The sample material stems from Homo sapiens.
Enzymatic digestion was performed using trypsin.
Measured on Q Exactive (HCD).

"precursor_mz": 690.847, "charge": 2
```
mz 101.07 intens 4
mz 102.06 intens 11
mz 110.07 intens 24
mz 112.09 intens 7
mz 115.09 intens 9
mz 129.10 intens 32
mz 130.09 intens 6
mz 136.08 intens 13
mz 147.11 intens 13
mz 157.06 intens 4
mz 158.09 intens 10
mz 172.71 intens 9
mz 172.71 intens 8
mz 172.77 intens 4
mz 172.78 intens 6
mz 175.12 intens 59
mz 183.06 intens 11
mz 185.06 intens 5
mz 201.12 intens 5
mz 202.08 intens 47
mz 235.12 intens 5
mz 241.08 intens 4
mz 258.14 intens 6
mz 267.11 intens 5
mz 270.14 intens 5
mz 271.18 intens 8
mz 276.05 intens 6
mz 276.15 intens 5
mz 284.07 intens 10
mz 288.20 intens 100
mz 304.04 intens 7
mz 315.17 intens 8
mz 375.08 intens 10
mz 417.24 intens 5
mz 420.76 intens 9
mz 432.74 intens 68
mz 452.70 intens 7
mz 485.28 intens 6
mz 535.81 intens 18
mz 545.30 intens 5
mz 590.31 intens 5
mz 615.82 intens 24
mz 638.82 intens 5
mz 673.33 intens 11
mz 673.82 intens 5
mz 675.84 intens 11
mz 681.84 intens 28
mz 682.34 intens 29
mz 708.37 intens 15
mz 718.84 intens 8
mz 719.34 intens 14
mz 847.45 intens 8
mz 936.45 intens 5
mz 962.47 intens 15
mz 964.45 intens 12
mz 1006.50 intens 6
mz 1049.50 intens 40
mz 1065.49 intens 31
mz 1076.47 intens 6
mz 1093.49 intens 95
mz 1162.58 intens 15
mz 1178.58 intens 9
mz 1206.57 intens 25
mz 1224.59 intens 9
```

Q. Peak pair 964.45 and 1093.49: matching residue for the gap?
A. The two peaks differ by 129.04; this matches glutamate (E), residue mass 129.04.

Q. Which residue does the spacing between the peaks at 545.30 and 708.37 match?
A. Here the gap is 163.07, a match for tyrosine (Y) with its residue mass of 163.06.

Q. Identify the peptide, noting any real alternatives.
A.
1. SNLSDRYQELR (confident, 99%)

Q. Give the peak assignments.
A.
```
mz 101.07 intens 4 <Q immonium>
mz 102.06 intens 11 <E immonium>
mz 110.07 intens 24 <unassigned>
mz 112.09 intens 7 <R-NH3 immonium>
mz 115.09 intens 9 <unassigned>
mz 129.10 intens 32 <unassigned>
mz 130.09 intens 6 <unassigned>
mz 136.08 intens 13 <Y immonium>
mz 147.11 intens 13 <unassigned>
mz 157.06 intens 4 <unassigned>
mz 158.09 intens 10 <y1-NH3>
mz 172.71 intens 9 <unassigned>
mz 172.71 intens 8 <unassigned>
mz 172.77 intens 4 <unassigned>
mz 172.78 intens 6 <unassigned>
mz 175.12 intens 59 <y1>
mz 183.06 intens 11 <unassigned>
mz 185.06 intens 5 <b2-NH3>
mz 201.12 intens 5 <int LS>
mz 202.08 intens 47 <b2>
mz 235.12 intens 5 <unassigned>
mz 241.08 intens 4 <unassigned>
mz 258.14 intens 6 <unassigned>
mz 267.11 intens 5 <unassigned>
mz 270.14 intens 5 <unassigned>
mz 271.18 intens 8 <y2-NH3>
mz 276.05 intens 6 <unassigned>
mz 276.15 intens 5 <unassigned>
mz 284.07 intens 10 <unassigned>
mz 288.20 intens 100 <y2>
mz 304.04 intens 7 <unassigned>
mz 315.17 intens 8 <b3>
mz 375.08 intens 10 <unassigned>
mz 417.24 intens 5 <y3>
mz 420.76 intens 9 <unassigned>
mz 432.74 intens 68 <y6^2>
mz 452.70 intens 7 <unassigned>
mz 485.28 intens 6 <unassigned>
mz 535.81 intens 18 <unassigned>
mz 545.30 intens 5 <y4>
mz 590.31 intens 5 <y9^2>
mz 615.82 intens 24 <unassigned>
mz 638.82 intens 5 <y10-NH3^2>
mz 673.33 intens 11 <b6>
mz 673.82 intens 5 <unassigned>
mz 675.84 intens 11 <unassigned>
mz 681.84 intens 28 <precursor-H2O^2>
mz 682.34 intens 29 <precursor-NH3^2>
mz 708.37 intens 15 <y5>
mz 718.84 intens 8 <unassigned>
mz 719.34 intens 14 <unassigned>
mz 847.45 intens 8 <y6-NH3>
mz 936.45 intens 5 <a8>
mz 962.47 intens 15 <y7-NH3>
mz 964.45 intens 12 <b8>
mz 1006.50 intens 6 <unassigned>
mz 1049.50 intens 40 <y8-NH3>
mz 1065.49 intens 31 <a9>
mz 1076.47 intens 6 <b9-NH3>
mz 1093.49 intens 95 <b9>
mz 1162.58 intens 15 <y9-NH3>
mz 1178.58 intens 9 <a10>
mz 1206.57 intens 25 <b10>
mz 1224.59 intens 9 <unassigned>
```

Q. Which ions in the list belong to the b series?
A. b2, b3, b6, b8, b9 and b10.

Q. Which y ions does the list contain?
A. y1, y2, y3, y4, y5, y6 and y9.

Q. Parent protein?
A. Vacuolar protein sorting-associated protein 37C (VPS37C, A5D8V6), residues 65 to 75.